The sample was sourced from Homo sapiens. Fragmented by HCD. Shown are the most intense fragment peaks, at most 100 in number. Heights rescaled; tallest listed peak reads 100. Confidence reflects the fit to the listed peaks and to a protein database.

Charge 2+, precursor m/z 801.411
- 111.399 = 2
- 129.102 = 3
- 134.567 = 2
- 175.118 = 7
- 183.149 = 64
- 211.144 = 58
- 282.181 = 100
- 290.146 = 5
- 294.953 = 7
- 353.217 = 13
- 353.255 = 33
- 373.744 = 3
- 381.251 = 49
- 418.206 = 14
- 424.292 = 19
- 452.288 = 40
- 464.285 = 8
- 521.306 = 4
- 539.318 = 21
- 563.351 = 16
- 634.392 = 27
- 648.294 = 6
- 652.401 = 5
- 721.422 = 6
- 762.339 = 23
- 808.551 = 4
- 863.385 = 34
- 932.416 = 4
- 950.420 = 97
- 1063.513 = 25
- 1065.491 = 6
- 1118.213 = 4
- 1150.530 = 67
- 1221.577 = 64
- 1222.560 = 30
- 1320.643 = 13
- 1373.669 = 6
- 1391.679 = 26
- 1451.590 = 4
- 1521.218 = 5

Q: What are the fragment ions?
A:
| m/z | ion |
|---|---|
| 175.118 | y1 +R |
| 290.146 | y2 +D |
| 418.206 | y3 +Q |
| 648.294 | y5 +TE |
| 762.339 | y6 +N |
| 863.385 | y7 +T |
| 950.420 | y8 +S |
| 1063.513 | y9 +L |
| 1150.530 | y10 +S |
| 1221.577 | y11 +A |
| 1320.643 | y12 +V |
| 1391.679 | y13 +A |
| 211.144 | b2 +PI |
| 282.181 | b3 +A |
| 381.251 | b4 +V |
| 452.288 | b5 +A |
| 539.318 | b6 +S |
| 652.401 | b7 +L |
| 932.416 | y8-H2O |
| 1373.669 | y13-H2O |
| 521.306 | b6-H2O |
| 634.392 | b7-H2O |
| 721.422 | b8-H2O |
| 183.149 | a2 |
| 353.255 | a4 |
| 424.292 | a5 |

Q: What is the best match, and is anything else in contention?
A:
* PIAVASLSTNTEQDR | 0.99

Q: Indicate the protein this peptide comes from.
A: Protein FAM117B (FAM117B, Q6P1L5), residues 549 to 563.

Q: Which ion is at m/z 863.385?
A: At m/z 863.385 the ion is y7, which denotes the last 7 residues (TNTEQDR), charge 1+.